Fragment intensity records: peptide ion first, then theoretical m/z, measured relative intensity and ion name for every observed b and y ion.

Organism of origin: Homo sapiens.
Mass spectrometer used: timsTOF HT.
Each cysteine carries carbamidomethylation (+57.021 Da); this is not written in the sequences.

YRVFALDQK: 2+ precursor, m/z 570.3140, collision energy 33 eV
275.171	218	y(2)
320.172	94	b(2)
390.198	217	y(3)
419.240	108	b(3)
503.282	50	y(4)
566.309	160	b(4)
574.320	65	y(5)
637.346	559	b(5)
721.388	63	y(6)
750.430	470	b(6)
820.456	135	y(7)
865.457	999	b(7)
993.515	124	b(8)

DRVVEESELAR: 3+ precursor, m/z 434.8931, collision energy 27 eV
272.135	646	b(2)
359.240	382	y(3)
371.204	999	b(3)
470.272	450	b(4)
488.283	382	y(4)
575.315	637	y(5)
599.315	382	b(5)
728.357	431	b(6)

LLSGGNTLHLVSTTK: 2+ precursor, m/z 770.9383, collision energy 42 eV
227.175	146	b(2)
248.160	127	y(2)
314.207	112	b(3)
349.208	354	y(3)
371.229	186	b(4)
428.250	105	b(5)
436.240	655	y(4)
535.309	613	y(5)
542.293	162	b(6)
643.341	179	b(7)
648.393	506	y(6)
756.425	95	b(8)
785.452	999	y(7)
893.484	282	b(9)
898.536	367	y(8)
999.583	354	y(9)
1006.568	344	b(10)
1105.636	325	b(11)
1113.626	114	y(10)
1170.648	177	y(11)
1192.668	105	b(12)
1227.669	181	y(12)
1293.716	59	b(13)
1314.701	306	y(13)
1394.764	103	b(14)
1427.785	131	y(14)

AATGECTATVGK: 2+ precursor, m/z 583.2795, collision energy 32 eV
204.134	202	y(2)
244.129	123	b(3)
301.151	100	b(4)
303.203	283	y(3)
404.250	520	y(4)
430.193	221	b(5)
475.287	377	y(5)
576.335	949	y(6)
590.224	139	b(6)
691.272	62	b(7)
736.366	912	y(7)
762.309	152	b(8)
863.356	85	b(9)
865.408	348	y(8)
922.430	999	y(9)
962.425	210	b(10)
1023.478	270	y(10)
1094.515	54	y(11)

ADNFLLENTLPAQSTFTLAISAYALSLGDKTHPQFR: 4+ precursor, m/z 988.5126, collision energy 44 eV
301.114	397	b(3)
448.183	534	b(4)
547.299	488	y(4)
561.267	187	b(5)
674.351	500	b(6)
684.358	238	y(5)
735.397	613	y(13)^2
785.405	244	y(6)
803.393	301	b(7)
816.928	210	y(14)^2
852.447	420	y(15)^2
895.963	500	y(16)^2
917.436	386	b(8)
952.505	369	y(17)^2
988.023	358	y(18)^2
1018.484	238	b(9)
1044.565	494	y(19)^2
1095.089	261	y(20)^2
1131.568	307	b(10)
1168.624	999	y(21)^2
1219.147	443	y(22)^2
1262.663	307	y(23)^2
1285.665	221	y(11)
1362.211	426	y(25)^2
1632.849	165	y(14)

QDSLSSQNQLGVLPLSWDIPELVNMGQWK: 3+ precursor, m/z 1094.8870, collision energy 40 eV
331.125	242	b(3)
333.192	528	y(2)
382.181	414	y(6)^2
461.251	286	y(3)
518.272	210	y(4)
531.241	535	b(5)
601.305	999	y(10)^2
649.313	884	y(5)
763.356	420	y(6)
808.401	547	y(13)^2
851.917	286	y(14)^2
860.374	643	b(8)
862.424	216	y(7)
956.985	560	y(16)^2
988.433	395	b(9)
1013.527	566	y(17)^2
1091.572	484	y(19)^2
1101.517	223	b(10)
1104.551	350	y(9)
1201.603	286	y(10)
1212.143	344	y(21)^2
1257.607	248	b(12)
1314.688	305	y(11)
1370.691	369	b(13)
1667.860	204	b(16)

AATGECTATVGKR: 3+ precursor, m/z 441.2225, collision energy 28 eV
360.235	999	y(3)
446.737	608	y(8)^2
459.304	466	y(4)
511.258	608	y(9)^2
539.769	796	y(10)^2
560.352	992	y(5)
590.293	579	y(11)^2
631.389	248	y(6)
732.436	691	y(7)
762.309	398	b(8)
892.467	406	y(8)
1078.531	278	y(10)

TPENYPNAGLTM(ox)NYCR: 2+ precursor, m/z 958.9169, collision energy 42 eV
335.150	253	y(2)
442.193	327	b(4)
498.213	253	y(3)
605.257	999	b(5)
612.256	171	y(4)
759.291	152	y(5)
816.352	187	b(7)
860.339	202	y(6)
887.389	315	b(8)
944.411	175	b(9)
973.423	311	y(7)
1030.444	179	y(8)
1057.495	260	b(10)
1101.482	117	y(9)
1215.525	187	y(10)
1312.577	113	y(11)

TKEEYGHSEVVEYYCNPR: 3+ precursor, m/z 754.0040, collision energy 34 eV
230.150	424	b(2)
359.193	303	b(3)
386.215	335	y(3)
423.193	664	b(7)^2
436.690	999	y(6)^2
466.709	664	b(8)^2
501.211	329	y(7)^2
531.230	892	b(9)^2
546.245	500	y(4)
580.765	752	b(10)^2
630.299	797	b(11)^2
651.298	430	b(5)
694.820	664	b(12)^2
709.309	240	y(5)
776.352	474	b(13)^2
776.846	474	y(12)^2
805.357	266	y(13)^2
845.379	519	b(7)
857.883	234	b(14)^2
872.372	379	y(6)
886.888	285	y(14)^2
951.410	487	y(15)^2
994.920	329	b(16)^2
1001.415	588	y(7)
1015.931	354	y(16)^2
1061.453	405	b(9)
1100.483	379	y(8)
1259.590	354	b(11)
1388.633	285	b(12)
1415.626	190	y(11)